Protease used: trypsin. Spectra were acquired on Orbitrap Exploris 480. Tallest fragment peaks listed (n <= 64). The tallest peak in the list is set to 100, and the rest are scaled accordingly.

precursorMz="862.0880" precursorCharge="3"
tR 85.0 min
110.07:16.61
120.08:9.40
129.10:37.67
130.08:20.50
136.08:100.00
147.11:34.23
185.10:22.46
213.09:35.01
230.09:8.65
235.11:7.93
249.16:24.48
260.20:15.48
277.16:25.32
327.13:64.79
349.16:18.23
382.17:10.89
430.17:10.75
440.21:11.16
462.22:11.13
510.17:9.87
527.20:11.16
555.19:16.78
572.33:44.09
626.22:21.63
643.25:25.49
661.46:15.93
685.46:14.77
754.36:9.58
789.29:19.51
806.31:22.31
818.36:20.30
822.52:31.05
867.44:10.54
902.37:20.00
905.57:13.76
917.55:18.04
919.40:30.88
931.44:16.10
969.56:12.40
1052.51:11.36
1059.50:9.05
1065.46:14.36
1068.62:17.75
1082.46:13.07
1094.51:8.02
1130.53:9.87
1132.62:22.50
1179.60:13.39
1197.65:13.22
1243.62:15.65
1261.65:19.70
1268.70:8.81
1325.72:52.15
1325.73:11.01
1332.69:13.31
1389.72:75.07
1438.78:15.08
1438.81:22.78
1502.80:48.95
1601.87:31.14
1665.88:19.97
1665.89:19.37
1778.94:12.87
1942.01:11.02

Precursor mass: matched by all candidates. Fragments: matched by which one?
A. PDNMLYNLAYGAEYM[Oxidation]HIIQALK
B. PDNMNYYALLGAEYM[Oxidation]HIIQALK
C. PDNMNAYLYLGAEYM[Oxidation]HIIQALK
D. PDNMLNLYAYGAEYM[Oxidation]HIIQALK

C

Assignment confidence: 99%
Marked peaks: 110.07 [imm. H], 136.08 [imm. Y], 147.11 [y1], 213.09 [b2], 235.11 [internal AY], 260.20 [y2], 327.13 [b3], 555.19 [b5-NH3], 626.22 [b6-NH3], 643.25 [b6], 685.46 [y6], 789.29 [b7-NH3], 806.31 [b7], 822.52 [y7], 902.37 [b8-NH3], 919.40 [b8], 969.56 [y8], 1068.62 [y9-CH4SO], 1082.46 [b9], 1132.62 [y9], 1261.65 [y10], 1268.70 [y11-CH4SO], 1325.72 [y12-CH4SO], 1332.69 [y11], 1389.72 [y12], 1438.81 [y13-CH4SO], 1502.80 [y13], 1601.87 [y14-CH4SO], 1665.88 [y14], 1778.94 [y15], 1942.01 [y16]